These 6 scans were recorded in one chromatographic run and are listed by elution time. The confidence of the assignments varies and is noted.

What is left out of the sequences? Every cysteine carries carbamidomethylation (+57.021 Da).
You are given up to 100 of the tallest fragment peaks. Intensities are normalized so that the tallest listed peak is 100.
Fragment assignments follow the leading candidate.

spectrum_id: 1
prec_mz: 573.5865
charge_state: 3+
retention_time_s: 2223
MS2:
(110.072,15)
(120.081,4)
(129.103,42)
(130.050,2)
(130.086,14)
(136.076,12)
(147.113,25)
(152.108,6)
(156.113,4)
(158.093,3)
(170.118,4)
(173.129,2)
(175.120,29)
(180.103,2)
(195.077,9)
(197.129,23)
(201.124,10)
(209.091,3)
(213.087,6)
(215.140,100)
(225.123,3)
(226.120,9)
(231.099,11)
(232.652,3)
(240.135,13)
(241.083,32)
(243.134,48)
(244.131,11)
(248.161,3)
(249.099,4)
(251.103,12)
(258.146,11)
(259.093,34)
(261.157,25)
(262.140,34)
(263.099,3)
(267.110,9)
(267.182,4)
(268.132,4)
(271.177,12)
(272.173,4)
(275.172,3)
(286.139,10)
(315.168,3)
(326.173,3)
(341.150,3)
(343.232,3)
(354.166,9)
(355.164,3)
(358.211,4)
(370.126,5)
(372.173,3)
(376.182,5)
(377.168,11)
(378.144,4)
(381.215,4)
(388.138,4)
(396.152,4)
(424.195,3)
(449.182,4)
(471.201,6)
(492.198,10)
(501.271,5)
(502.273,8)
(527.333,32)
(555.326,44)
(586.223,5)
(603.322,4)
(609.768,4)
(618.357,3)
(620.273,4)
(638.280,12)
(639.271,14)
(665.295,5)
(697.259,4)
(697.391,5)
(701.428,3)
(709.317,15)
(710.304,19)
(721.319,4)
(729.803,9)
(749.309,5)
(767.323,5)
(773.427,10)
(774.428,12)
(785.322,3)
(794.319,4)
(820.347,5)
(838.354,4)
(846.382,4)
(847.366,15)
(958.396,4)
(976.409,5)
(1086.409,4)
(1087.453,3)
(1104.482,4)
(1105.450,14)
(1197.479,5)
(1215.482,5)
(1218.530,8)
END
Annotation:
- 147.113: y1 +K
- 262.140: y2 +N[Deamidated]
- 377.168: y3 +D
- 492.198: y4 +D
- 639.271: y5 +F
- 710.304: y6 +A
- 847.366: y7 +H
- 976.409: y8 +E
- 1105.450: y9 +E
- 1218.530: y10 +I
- 609.768: y10^2
- 243.134: b2 +LE
- 372.173: b3 +E
- 129.103: y1-H2O
- 130.086: y1-NH3
- 244.131: y2-H2O
- 958.396: y8-H2O
- 1087.453: y9-H2O
- 665.295: y11-H2O^2
- 729.803: y12-H2O^2
- 794.319: y13-H2O^2
- 225.123: b2-H2O
- 354.166: b3-H2O
- 215.140: a2
- 370.126: int EEE-H2O
- 378.144: int EEH-H2O
- 388.138: int EEE
- 396.152: int EEH
- 471.201: int HAFD
- 110.072: immonium H
- 120.081: immonium F
Hits:
1. LEEEIEEHAFDDN[Deamidated]K 99%

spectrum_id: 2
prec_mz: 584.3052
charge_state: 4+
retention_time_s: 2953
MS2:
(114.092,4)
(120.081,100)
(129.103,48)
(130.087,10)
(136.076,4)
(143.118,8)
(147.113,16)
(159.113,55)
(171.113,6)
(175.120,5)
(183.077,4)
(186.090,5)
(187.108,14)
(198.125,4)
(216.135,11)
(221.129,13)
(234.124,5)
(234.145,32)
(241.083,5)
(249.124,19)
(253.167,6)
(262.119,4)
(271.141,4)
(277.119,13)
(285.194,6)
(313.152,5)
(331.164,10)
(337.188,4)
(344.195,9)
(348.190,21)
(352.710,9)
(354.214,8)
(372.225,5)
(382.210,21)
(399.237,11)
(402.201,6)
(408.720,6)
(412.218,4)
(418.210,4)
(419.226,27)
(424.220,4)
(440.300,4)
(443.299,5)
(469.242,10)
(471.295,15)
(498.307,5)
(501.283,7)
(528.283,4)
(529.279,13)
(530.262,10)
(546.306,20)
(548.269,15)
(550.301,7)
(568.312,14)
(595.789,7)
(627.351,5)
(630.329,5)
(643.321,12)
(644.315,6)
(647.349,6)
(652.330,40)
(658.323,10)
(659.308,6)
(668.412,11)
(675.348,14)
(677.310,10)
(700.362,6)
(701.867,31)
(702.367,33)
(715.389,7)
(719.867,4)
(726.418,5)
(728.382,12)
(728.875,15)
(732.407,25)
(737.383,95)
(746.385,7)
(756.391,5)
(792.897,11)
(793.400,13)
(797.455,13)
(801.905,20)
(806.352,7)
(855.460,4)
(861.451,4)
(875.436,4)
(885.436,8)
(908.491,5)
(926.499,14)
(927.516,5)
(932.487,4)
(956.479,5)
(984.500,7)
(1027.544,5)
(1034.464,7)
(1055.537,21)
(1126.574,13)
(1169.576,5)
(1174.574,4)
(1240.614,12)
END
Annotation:
- 147.113: y1 +K
- 234.145: y2 +S
- 348.190: y3 +N
- 419.226: y4 +A
- 548.269: y5 +E
- 677.310: y6 +E
- 806.352: y7 +E
- 1034.464: y9 +VE
- 595.789: y10^2 +R
- 652.330: y11^2 +L
- 701.867: y12^2 +V
- 737.383: y13^2 +A
- 801.905: y14^2 +E
- 875.436: y15^2 +F
- 187.108: b2 +SV
- 372.225: b4 +KG
- 471.295: b5 +V
- 732.407: b7 +NF
- 861.451: b8 +E
- 932.487: b9 +A
- 129.103: y1-H2O
- 130.087: y1-NH3
- 216.135: y2-H2O
- 331.164: y3-NH3
- 402.201: y4-NH3
- 530.262: y5-H2O
- 659.308: y6-H2O
- 643.321: y11-H2O^2
- 728.382: y13-H2O^2
- 728.875: y13-NH3^2
- 792.897: y14-H2O^2
- 354.214: b4-H2O
- 568.312: b6-NH3
- 159.113: a2
- 443.299: a5
- 143.118: int AV-CO
- 171.113: int AV
- 186.090: int AN
- 234.124: int NF-CO
- 249.124: int FE-CO
- 262.119: int NF
- 271.141: int GVN
- 277.119: int FE
- 285.194: int VKG
- 399.237: int KGVN
- 418.210: int GVNF
- 440.300: int AVLR
- 498.307: int LRVE
- 120.081: immonium F
- 702.367: y12^2 isotope
- 793.400: y14-H2O^2 isotope
Hits:
1. SVKGVNFEAVLRVEEEEANSK 99%

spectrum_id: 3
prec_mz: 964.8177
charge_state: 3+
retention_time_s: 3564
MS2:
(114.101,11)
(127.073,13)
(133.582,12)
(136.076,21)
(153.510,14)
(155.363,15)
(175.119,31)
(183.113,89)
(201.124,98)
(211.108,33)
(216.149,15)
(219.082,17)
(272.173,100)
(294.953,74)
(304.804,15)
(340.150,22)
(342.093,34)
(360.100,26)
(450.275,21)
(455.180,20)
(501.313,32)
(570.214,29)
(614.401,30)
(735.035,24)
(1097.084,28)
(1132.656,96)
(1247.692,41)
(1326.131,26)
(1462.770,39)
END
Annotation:
- 175.119: y1 +R
- 272.173: y2 +P
- 501.313: y4 +TK
- 614.401: y5 +L
- 1132.656: y9
- 1462.770: y12 +SQN[Deamidated]
- 211.108: b2-H2O
- 340.150: b3-H2O
- 455.180: b4-H2O
- 201.124: a2
- 219.082: int SM
- 136.076: immonium Y
Hits:
1. EVEDDLGLSMLIDSQN[Deamidated]NQYILTKPR 80%

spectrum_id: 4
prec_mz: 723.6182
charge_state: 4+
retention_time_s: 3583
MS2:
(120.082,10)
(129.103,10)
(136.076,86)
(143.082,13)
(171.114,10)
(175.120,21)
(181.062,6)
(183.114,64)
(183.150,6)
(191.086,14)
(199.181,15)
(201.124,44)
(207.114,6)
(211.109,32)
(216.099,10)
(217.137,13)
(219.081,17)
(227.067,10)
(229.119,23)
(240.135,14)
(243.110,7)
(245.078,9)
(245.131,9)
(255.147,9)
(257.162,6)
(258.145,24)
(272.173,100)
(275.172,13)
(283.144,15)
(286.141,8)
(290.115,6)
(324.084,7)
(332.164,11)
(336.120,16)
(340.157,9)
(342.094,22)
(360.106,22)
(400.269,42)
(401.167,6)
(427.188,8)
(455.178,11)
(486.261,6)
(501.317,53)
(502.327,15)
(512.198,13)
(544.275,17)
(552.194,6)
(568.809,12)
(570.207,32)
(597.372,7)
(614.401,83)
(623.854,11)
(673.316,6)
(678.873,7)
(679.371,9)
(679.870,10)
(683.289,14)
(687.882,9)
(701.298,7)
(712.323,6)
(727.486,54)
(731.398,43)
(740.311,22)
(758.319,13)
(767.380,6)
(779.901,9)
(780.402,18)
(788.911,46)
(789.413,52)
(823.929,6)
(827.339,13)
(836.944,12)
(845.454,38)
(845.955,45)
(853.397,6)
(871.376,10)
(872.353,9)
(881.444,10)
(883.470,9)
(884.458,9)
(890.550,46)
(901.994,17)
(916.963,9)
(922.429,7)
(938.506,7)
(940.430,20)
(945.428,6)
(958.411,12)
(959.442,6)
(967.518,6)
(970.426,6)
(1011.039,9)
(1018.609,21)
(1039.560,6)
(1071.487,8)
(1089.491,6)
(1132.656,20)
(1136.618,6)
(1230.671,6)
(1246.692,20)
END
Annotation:
- 175.120: y1 +R
- 272.173: y2 +P
- 400.269: y3 +K
- 501.317: y4 +T
- 614.401: y5 +L
- 727.486: y6 +I
- 890.550: y7 +Y
- 1018.609: y8 +Q
- 1132.656: y9 +N
- 1246.692: y10 +N
- 623.854: y10^2
- 687.882: y11^2 +Q
- 731.398: y12^2 +S
- 788.911: y13^2 +D
- 845.454: y14^2 +I
- 901.994: y15^2 +L
- 967.518: y16^2 +M
- 1011.039: y17^2 +S
- 229.119: b2 +EV
- 701.298: b6
- 758.319: b7 +G
- 1089.491: b10 +LSM
- 255.147: y2-NH3
- 597.372: y5-NH3
- 678.873: y11-H2O^2
- 679.371: y11-NH3^2
- 779.901: y13-H2O^2
- 780.402: y13-NH3^2
- 836.944: y14-NH3^2
- 211.109: b2-H2O
- 455.178: b4-H2O
- 570.207: b5-H2O
- 683.289: b6-H2O
- 740.311: b7-H2O
- 853.397: b8-H2O
- 940.430: b9-H2O
- 201.124: a2
- 171.114: int LG
- 191.086: int SM-CO
- 216.099: int SQ
- 217.137: int ML-CO
- 219.081: int SM
- 227.067: int ED-H2O
- 240.135: int GLS-H2O
- 243.110: int QN
- 245.078: int ED
- 245.131: int ML
- 258.145: int GLS
- 286.141: int DLG
- 332.164: int LSM
- 342.094: int EDD-H2O
- 360.106: int EDD
- 401.167: int DDLG
- 136.076: immonium Y
- 679.870: y11-NH3^2 isotope
- 789.413: y13^2 isotope
- 845.955: y14^2 isotope
Hits:
1. EVEDDLGLSMLIDSQNNQYILTKPR 99%

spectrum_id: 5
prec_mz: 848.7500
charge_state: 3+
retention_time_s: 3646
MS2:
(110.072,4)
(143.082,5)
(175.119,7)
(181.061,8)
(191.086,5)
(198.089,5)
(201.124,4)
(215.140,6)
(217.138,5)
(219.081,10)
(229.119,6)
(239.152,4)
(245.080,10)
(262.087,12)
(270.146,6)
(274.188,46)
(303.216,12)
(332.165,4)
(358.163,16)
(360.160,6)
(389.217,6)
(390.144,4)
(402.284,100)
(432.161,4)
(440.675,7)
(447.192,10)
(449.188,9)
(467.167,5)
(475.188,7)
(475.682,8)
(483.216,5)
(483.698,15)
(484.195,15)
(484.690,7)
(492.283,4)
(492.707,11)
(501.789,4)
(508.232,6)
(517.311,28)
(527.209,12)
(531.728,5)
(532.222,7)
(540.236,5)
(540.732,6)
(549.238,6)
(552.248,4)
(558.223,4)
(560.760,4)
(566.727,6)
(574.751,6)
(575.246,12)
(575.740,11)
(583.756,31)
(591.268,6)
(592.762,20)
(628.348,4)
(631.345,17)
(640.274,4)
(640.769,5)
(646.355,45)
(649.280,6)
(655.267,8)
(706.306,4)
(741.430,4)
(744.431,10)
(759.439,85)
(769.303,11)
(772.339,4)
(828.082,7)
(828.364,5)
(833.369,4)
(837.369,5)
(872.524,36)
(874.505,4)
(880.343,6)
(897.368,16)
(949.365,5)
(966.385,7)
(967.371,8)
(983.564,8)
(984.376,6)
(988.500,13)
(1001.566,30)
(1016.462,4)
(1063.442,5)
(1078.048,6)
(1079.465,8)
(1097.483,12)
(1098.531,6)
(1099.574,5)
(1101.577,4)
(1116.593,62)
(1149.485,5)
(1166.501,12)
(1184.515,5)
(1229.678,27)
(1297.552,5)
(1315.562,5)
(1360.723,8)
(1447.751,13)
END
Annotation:
- 303.216: y2 +RK
- 402.284: y3 +V
- 517.311: y4 +D
- 646.355: y5 +E
- 759.439: y6 +L
- 872.524: y7 +I
- 1001.566: y8 +E
- 1116.593: y9 +D
- 1229.678: y10 +L
- 1360.723: y11 +M
- 1447.751: y12 +S
- 1078.048: y18^2
- 262.087: b2 +NM[Oxidation]
- 390.144: b3 +Q
- 527.209: b4 +H
- 655.267: b5 +Q
- 769.303: b6 +N
- 897.368: b7 +Q
- 449.188: b7^2
- 492.707: b8^2 +S
- 1097.483: b9 +L
- 1184.515: b10 +S
- 592.762: b10^2
- 1315.562: b11 +M
- 772.339: b13^2 +LD
- 628.348: y5-H2O
- 741.430: y6-H2O
- 983.564: y8-H2O
- 492.283: y8-H2O^2
- 1099.574: y9-NH3
- 198.089: b2-CH4SO
- 591.268: b5-CH4SO
- 833.369: b7-CH4SO
- 880.343: b7-NH3
- 440.675: b7-NH3^2
- 966.385: b8-H2O
- 967.371: b8-NH3
- 483.698: b8-H2O^2
- 1079.465: b9-H2O
- 540.236: b9-H2O^2
- 540.732: b9-NH3^2
- 1166.501: b10-H2O
- 583.756: b10-H2O^2
- 1297.552: b11-H2O
- 649.280: b11-H2O^2
- 706.306: b12-NH3^2
- 191.086: int SM-CO
- 201.124: int SL
- 219.081: int SM
- 229.119: int LD
- 245.080: int DE
- 332.165: int LSM
- 358.163: int LDE
- 360.160: int MLD
- 447.192: int SMLD
- 508.232: int QHQN
- 110.072: immonium H
- 484.195: b8-H2O^2 isotope
Hits:
1. NM[Oxidation]QHQNQSLSMLDEILEDVRK 99%

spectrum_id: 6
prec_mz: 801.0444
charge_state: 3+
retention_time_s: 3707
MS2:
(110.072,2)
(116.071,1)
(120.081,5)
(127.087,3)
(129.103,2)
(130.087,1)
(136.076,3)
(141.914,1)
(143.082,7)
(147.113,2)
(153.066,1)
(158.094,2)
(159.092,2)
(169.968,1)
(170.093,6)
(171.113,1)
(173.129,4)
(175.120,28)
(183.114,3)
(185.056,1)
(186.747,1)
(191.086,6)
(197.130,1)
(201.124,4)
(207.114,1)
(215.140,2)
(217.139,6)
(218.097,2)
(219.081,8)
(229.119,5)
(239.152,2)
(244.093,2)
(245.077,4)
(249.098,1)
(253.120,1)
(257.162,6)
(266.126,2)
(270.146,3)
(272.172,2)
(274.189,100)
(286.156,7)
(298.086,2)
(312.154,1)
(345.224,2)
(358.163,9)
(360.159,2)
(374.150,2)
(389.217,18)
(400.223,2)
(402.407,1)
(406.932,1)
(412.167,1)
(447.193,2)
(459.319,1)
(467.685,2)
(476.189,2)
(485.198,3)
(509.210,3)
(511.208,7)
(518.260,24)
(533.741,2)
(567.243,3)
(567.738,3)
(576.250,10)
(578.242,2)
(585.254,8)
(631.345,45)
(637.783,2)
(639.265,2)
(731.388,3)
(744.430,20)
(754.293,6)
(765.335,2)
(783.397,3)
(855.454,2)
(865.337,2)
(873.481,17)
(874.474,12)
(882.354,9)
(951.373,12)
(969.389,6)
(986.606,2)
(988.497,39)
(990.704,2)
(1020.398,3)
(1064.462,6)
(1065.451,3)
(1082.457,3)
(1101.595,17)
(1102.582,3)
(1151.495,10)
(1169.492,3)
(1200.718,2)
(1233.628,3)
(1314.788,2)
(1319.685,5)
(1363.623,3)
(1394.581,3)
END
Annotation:
- 175.120: y1 +R
- 274.189: y2 +V
- 389.217: y3 +D
- 518.260: y4 +E
- 631.345: y5 +L
- 744.430: y6 +I
- 873.481: y7 +E
- 988.497: y8 +D
- 1101.595: y9 +L
- 374.150: b3 +NMQ
- 511.208: b4 +H
- 639.265: b5 +Q
- 754.293: b6 +N[Deamidated]
- 882.354: b7 +Q
- 969.389: b8 +S
- 485.198: b8^2
- 1082.457: b9 +L
- 1169.492: b10 +S
- 585.254: b10^2
- 1064.462: b18^2
- 158.094: y1-NH3
- 257.162: y2-NH3
- 855.454: y7-H2O
- 865.337: b7-NH3
- 951.373: b8-H2O
- 476.189: b8-H2O^2
- 1065.451: b9-NH3
- 1151.495: b10-H2O
- 576.250: b10-H2O^2
- 218.097: a2
- 173.129: int SL-CO
- 183.114: int SL-H2O
- 191.086: int SM-CO
- 201.124: int SL
- 219.081: int SM
- 229.119: int LD
- 244.093: int QN[Deamidated]
- 245.077: int DE
- 266.126: int QH
- 358.163: int LDE
- 360.159: int MLD
- 447.193: int SMLD
- 509.210: int QHQN[Deamidated]
- 110.072: immonium H
Hits:
1. NMQHQN[Deamidated]QSLSMLDEILEDVR 90%
2. NMQHQ[Deamidated]NQSLSMLDEILEDVR 5%
The site of the modification is ambiguous.

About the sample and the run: The biological material was derived from Homo sapiens. Proteins were subjected to digestion with trypsin. Ion dissociation was performed by HCD.